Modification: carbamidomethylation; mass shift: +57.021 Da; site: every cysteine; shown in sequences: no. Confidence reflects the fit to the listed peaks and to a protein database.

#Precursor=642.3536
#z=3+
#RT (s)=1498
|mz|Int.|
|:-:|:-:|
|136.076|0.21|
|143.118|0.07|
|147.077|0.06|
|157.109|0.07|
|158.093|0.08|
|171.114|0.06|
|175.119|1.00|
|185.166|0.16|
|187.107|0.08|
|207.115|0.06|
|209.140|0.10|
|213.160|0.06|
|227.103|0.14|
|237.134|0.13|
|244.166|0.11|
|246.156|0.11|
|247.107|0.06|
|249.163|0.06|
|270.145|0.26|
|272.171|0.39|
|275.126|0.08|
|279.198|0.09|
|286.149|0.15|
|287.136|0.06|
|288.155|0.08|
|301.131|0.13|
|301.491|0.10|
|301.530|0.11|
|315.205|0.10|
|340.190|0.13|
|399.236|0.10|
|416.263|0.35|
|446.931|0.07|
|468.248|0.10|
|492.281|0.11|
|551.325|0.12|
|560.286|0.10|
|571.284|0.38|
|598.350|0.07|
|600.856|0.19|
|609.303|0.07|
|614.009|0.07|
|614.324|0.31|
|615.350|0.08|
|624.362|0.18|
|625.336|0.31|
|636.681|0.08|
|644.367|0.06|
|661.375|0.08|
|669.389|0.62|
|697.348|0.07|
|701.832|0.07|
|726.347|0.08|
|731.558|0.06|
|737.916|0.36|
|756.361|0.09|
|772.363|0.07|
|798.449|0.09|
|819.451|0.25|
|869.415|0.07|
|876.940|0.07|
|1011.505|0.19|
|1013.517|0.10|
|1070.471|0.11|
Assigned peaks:
175.119 → y1
669.389 → y11(2+)
737.916 → y12(2+)
270.145 → b3-H2O
819.451 → y13(2+)
136.076 → imm(Y)
600.856 → y10(2+)
551.325 → y9(2+)
492.281 → y8-NH3(2+)
399.236 → y6-H2O(2+)
798.449 → y6-NH3
279.198 → y4(2+)
636.681 → precursor-NH3(3+)
158.093 → y1-NH3
288.155 → b3
157.109 → y1-H2O
147.077 → a2
ID: SSIYHHVTGKEELLRR [90%]
PTMs: none
Monoisotopic mass: 1924.0279 Da
Precursor error: +5.7 ppm
Share of listed intensity explained: 40%
Bond coverage: 7 of 15
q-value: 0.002
Residues the ladder does not order: S1-I3, T8-E12, L13-R15

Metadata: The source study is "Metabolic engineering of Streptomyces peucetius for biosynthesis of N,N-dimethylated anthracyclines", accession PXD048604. The sample comes from Streptomyces peucetius subsp. caesius. The digesting enzyme was trypsin. MS2 spectra: HCD, acquired on Q Exactive HF.